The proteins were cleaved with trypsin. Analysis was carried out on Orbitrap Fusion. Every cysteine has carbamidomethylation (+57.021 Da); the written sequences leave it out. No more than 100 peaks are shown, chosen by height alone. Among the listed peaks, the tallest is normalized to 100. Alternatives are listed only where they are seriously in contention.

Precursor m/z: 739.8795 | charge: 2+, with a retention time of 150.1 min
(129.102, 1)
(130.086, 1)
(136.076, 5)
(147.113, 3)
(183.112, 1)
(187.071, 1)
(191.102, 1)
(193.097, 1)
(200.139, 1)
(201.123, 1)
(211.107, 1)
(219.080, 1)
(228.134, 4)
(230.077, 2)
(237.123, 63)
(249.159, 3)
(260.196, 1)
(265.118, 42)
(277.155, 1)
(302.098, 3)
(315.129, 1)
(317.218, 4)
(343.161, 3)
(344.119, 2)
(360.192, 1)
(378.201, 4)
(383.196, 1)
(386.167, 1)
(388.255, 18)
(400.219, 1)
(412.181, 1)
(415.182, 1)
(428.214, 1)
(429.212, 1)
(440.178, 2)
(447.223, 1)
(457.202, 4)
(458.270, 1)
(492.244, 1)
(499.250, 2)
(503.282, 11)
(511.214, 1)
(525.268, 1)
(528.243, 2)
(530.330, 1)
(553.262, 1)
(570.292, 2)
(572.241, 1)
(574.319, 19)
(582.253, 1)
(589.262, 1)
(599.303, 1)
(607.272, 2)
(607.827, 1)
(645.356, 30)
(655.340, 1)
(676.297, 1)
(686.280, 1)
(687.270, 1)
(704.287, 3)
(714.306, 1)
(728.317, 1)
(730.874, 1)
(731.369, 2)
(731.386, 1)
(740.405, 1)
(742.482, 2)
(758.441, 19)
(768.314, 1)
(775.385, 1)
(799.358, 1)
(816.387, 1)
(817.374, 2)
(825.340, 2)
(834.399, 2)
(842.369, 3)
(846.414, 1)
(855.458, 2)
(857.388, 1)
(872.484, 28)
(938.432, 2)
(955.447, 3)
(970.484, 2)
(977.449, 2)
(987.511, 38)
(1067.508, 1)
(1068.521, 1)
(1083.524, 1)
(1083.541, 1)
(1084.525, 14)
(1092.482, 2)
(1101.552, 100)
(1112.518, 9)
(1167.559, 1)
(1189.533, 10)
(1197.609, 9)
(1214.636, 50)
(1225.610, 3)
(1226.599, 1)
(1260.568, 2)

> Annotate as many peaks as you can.
- 1101.552: y11
- 237.123: a2
- 1214.636: y12
- 265.118: b2
- 987.511: y10
- 645.356: y7
- 872.484: y9
- 574.319: y6
- 758.441: y8
- 388.255: y4
- 1084.525: y11-NH3
- 503.282: y5
- 1197.609: y12-NH3
- 136.076: imm Y
- 317.218: y3
- 457.202: int. INDN
- 378.201: b3
- 228.134: int. IN
- 704.287: b6-NH3
- 343.161: int. IND
- 249.159: int. YI-CO
- 147.113: y1
- 855.458: y9-NH3
- 607.272: b5
- 230.077: int. ND
- 970.484: y10-NH3
- 731.369: precursor-NH3²⁺
- 817.374: b7-NH3
- 344.119: int. NDN
- 834.399: b7
- 607.827: y12²⁺
- 360.192: b3-H2O
- 277.155: int. YI
- 187.071: int. AD
- 130.086: y1-NH3
- 492.244: b4
- 200.139: int. IN-CO
- 1083.541: y11-H2O
- 260.196: y2
- 589.262: b5-H2O
- 730.874: precursor-H2O²⁺
- 129.102: y1-H2O
- 599.303: y12-NH3²⁺
- 816.387: b7-H2O
- 315.129: int. ADAG

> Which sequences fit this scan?
* TYINDNLAADAGIK (prob. 0.99)